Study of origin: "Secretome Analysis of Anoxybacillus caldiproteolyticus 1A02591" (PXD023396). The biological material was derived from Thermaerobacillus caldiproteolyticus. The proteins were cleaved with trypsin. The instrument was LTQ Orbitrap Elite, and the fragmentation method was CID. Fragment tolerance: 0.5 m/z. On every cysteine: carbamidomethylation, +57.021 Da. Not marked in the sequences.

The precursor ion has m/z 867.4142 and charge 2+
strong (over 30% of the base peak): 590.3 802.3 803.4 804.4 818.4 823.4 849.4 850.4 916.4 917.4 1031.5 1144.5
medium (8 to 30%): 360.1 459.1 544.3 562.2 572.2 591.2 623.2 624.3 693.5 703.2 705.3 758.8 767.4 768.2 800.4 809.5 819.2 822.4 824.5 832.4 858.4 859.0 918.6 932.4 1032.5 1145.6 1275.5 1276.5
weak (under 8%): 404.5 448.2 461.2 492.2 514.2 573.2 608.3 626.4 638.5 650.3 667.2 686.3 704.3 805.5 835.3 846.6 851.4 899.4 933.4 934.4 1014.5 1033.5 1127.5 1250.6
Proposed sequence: VTEEMLDNPDWTKR
Certainty: confident, 99%
PTMs: none | Theoretical neutral mass: 1732.8090 Da | Matched intensity: 50% | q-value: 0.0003 | From protein: Scaffold protein Nfu/NifU N-terminal domain-containing protein (HNR31_002687, A0A7V9Z8I1) | Protein positions: 209-222 | Organism: Thermaerobacillus caldiproteolyticus | Measured neutral mass: 1732.814 Da | Order not shown by the fragments: V1-T2, D10-R14
Fragment assignments: y7 at 916.4, y6 at 802.3, b7 at 818.4, b5 or y4 at 590.3, y7 M+1 at 917.4, y8 at 1031.5, y9 at 1144.5, y8 M+1 at 1032.5, y9 M+1 at 1145.6, b7 M+1 at 819.2, precursor-H2O++ at 858.4, b6 at 703.2, y10 at 1275.5, b4 at 459.1, y12++ at 767.4, b5-H2O or y4-H2O at 572.2, y10 M+1 at 1276.5, a5 at 562.2, y5 at 705.3, b7-H2O at 800.4, b8 at 932.4, y8-NH3 at 1014.5, y7-NH3 at 899.4, b8 M+1 at 933.4, b6-NH3 at 686.3, y10++ at 638.5, b6 M+1 at 704.3